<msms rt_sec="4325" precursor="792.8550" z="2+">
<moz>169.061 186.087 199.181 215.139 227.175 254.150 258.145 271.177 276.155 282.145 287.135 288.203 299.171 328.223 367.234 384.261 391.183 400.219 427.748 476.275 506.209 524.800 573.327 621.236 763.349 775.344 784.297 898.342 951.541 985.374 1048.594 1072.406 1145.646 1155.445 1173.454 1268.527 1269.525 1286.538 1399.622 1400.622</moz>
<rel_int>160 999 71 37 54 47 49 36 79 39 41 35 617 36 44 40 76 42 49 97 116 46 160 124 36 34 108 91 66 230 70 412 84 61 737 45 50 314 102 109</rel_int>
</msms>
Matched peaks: 276.155: y2; 391.183: y3; 506.209: y4; 621.236: y5; 784.297: y6; 898.342: y7; 985.374: y8; 1072.406: y9; 1173.454: y10; 1286.538: y11; 1399.622: y12; 186.087: b2; 299.171: b3; 258.145: y2-H2O; 1155.445: y10-H2O; 1268.527: y11-H2O; 169.061: b2-NH3; 282.145: b3-NH3; 271.177: a3; 199.181: int. LL-CO; 215.139: int. LT; 227.175: int. LL; 328.223: int. LLT; 1269.525: y11-H2O+i; 1400.622: y12+i
Plausible peptides: {"GQLLTSSNYDDDEK": 0.99}
Modifications: none
Calculated mass: 1583.6951 Da
Cleavage: one end was not made by the enzyme

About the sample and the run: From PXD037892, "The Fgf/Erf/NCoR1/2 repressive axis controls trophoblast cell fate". Species: Mus musculus. Sample details: strain: TSGFP trophoblast stem cell line; material: trophoblast stem cells; genotype: Tbl1x-3xFlag overexpression; treatment: PD0325901; dose: 3 µM; extract: anti-FLAG co-immunoprecipitation of nuclear extract, on-bead digest; method: Orbitrap Fusion Lumos. The digesting enzyme was trypsin. Ions fragmented via HCD.